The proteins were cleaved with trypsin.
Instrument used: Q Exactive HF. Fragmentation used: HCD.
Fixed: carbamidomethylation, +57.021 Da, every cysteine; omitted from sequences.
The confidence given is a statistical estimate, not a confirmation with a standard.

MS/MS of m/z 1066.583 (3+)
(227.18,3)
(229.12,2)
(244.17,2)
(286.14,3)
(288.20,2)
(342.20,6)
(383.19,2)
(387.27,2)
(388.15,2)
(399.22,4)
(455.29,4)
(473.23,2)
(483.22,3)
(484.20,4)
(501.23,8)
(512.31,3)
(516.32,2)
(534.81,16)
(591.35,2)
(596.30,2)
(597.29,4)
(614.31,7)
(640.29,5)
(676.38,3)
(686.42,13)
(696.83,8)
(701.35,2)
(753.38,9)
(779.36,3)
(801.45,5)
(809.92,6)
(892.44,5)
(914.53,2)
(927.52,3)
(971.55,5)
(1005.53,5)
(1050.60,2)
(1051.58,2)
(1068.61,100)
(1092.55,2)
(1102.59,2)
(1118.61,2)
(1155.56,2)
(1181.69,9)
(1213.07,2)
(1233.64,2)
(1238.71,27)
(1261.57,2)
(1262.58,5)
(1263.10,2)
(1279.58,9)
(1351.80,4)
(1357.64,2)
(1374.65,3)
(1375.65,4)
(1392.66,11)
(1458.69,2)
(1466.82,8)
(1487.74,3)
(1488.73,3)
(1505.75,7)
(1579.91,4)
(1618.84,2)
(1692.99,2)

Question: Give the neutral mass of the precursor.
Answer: That works out to 3196.727 Da: (m/z − 1.00728) × 3.

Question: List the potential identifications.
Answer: SADNLLSTQDYALLILDLGLPGLDGLEVLR
Assignment confidence: almost certain

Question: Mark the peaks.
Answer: [(227.18, "LL internal"), (229.12, "LD internal"), (286.14, "DLG internal"), (288.20, "y2"), (342.20, "ILD internal"), (383.19, "PGLD internal"), (387.27, "y3"), (388.15, "b4"), (399.22, "LDLG internal"), (455.29, "LILD internal"), (473.23, "a5"), (483.22, "b5-H2O"), (484.20, "b5-NH3"), (501.23, "b5"), (516.32, "y4"), (534.81, "y10²⁺"), (591.35, "y11²⁺"), (596.30, "b6-H2O"), (597.29, "b6-NH3"), (614.31, "b6"), (686.42, "y6"), (701.35, "b7"), (801.45, "y7"), (914.53, "y8"), (971.55, "y9"), (1050.60, "y10-H2O"), (1051.58, "y10-NH3"), (1068.61, "y10"), (1181.69, "y11"), (1238.71, "y12"), (1261.57, "b12-H2O"), (1279.58, "b12"), (1351.80, "y13"), (1374.65, "b13-H2O"), (1375.65, "b13-NH3"), (1392.66, "b13"), (1466.82, "y14"), (1487.74, "b14-H2O"), (1488.73, "b14-NH3"), (1505.75, "b14"), (1579.91, "y15"), (1618.84, "b15"), (1692.99, "y16")]

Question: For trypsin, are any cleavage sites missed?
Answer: There are none.